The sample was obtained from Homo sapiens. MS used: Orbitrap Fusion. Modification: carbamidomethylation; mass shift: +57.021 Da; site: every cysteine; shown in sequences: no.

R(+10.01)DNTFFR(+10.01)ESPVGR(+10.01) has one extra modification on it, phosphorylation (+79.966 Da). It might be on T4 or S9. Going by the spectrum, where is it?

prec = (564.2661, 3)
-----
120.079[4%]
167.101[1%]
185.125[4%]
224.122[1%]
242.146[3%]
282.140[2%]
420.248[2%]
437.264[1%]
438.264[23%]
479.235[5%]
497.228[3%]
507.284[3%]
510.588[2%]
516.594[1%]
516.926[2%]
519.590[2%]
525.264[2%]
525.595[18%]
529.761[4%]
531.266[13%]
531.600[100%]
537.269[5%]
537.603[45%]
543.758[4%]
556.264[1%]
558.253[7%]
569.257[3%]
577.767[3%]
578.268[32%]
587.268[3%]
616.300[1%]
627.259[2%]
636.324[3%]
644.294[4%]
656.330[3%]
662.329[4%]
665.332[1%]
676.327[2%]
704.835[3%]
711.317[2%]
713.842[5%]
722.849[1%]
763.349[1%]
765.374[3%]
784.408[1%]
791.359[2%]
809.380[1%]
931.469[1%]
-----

There is a fit between b4 at 497.228, b8^2+ at 543.758 and b5 at 644.294 and S9, and none between b4 at 497.228, b8^2+ at 543.758 and b5 at 644.294 and T4. The position is S9, as in R(+10.01)DNTFFR(+10.01)ES(+79.97)PVGR(+10.01).

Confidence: near certain
Identified fragments: 185.125 is y1, 242.146 is y2, 438.264 is y4, 282.140 is b2, 497.228 is b4, 644.294 is b5, 791.359 is b6, 479.235 is b7^2+, 543.758 is b8^2+, 627.259 is b9^2+, 420.248 is y4-H2O, 507.284 is y5-H3PO4, 636.324 is y6-H3PO4, 656.330 is y11-H3PO4^2+, 713.842 is y12-H3PO4^2+, 578.268 is b9-H3PO4^2+, 676.327 is b11-H3PO4^2+, 704.835 is b12-H3PO4^2+, 616.300 is a5, 531.600 is precursor-H3PO4^3+, 558.253 is precursor-H2O^3+, 120.079 is imm. F